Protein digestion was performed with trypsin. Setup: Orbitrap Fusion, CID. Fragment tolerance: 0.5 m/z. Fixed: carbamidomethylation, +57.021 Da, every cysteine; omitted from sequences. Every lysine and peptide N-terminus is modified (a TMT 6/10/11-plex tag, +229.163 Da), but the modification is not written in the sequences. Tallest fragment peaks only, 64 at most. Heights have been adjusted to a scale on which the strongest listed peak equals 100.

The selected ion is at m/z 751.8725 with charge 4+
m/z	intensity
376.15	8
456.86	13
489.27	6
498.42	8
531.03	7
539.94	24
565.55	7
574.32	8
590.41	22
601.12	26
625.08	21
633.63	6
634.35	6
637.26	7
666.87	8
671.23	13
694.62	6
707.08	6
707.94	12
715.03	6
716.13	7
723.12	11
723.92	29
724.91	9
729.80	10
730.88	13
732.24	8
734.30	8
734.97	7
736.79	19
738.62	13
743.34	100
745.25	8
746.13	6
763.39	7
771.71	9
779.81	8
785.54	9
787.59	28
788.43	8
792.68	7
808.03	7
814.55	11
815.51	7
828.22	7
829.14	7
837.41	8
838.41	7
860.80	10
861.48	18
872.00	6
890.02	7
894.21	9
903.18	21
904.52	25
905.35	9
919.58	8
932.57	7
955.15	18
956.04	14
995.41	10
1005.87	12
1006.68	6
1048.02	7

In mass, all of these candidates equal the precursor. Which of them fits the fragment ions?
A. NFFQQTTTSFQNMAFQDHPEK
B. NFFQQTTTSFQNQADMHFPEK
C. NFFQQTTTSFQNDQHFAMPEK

A, sequence NFFQQTTTSFQNMAFQDHPEK.

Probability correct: 99%
Assignments:
376.15: y1
787.59: y11++
860.80: y12++
903.18: b13++
904.52: y13++
955.15: y14++
995.41: b6
1005.87: y15++